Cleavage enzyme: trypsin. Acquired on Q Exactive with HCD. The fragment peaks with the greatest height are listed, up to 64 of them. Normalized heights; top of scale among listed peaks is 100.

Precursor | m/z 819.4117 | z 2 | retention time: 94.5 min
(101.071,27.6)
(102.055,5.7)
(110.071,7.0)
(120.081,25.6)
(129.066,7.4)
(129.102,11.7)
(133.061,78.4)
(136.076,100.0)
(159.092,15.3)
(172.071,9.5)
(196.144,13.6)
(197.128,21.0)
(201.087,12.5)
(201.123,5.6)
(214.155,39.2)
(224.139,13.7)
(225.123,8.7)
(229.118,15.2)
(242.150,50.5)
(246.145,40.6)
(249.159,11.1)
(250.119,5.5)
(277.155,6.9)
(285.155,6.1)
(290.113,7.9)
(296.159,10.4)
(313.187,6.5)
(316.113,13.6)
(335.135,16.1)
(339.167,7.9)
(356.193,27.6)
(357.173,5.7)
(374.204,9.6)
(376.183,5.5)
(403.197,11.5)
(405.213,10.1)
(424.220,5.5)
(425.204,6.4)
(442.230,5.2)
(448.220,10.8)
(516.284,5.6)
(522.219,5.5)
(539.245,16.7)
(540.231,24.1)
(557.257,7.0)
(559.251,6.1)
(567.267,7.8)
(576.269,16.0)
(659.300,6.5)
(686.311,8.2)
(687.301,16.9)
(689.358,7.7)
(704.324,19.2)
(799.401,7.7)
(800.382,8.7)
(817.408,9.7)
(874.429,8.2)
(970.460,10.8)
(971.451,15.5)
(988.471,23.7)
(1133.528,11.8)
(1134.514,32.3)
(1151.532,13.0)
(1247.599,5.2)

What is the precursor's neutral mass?
1636.809 Da, obtained as 2 × (m/z − 1.00728).

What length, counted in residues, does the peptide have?
The peptide is 14 residues long.

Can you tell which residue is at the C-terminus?
Asparagine, N.

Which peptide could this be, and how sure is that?
QLAEDFLGNYIQIN [99%]

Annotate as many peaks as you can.
- 101.071: a1
- 102.055: imm. E
- 120.081: imm. F
- 133.061: y1
- 136.076: imm. Y
- 172.071: GN internal
- 201.087: AE internal
- 214.155: a2
- 224.139: b2-H2O
- 225.123: b2-NH3
- 229.118: y2-NH3
- 242.150: b2
- 246.145: y2
- 249.159: YI-CO internal
- 277.155: YI internal
- 285.155: LGN internal
- 296.159: b3-NH3
- 313.187: b3
- 316.113: AED internal
- 335.135: GNY internal
- 356.193: y3-H2O
- 357.173: y3-NH3
- 374.204: y3
- 376.183: DFL internal
- 405.213: YIQ internal
- 424.220: b4-H2O
- 425.204: b4-NH3
- 442.230: b4
- 448.220: LGNY internal
- 539.245: b5-H2O
- 540.231: b5-NH3
- 557.257: b5
- 686.311: b6-H2O
- 687.301: b6-NH3
- 704.324: b6
- 799.401: b7-H2O
- 800.382: b7-NH3
- 817.408: b7
- 874.429: b8
- 970.460: b9-H2O
- 971.451: b9-NH3
- 988.471: b9
- 1133.528: b10-H2O
- 1134.514: b10-NH3
- 1151.532: b10
- 1247.599: b11-NH3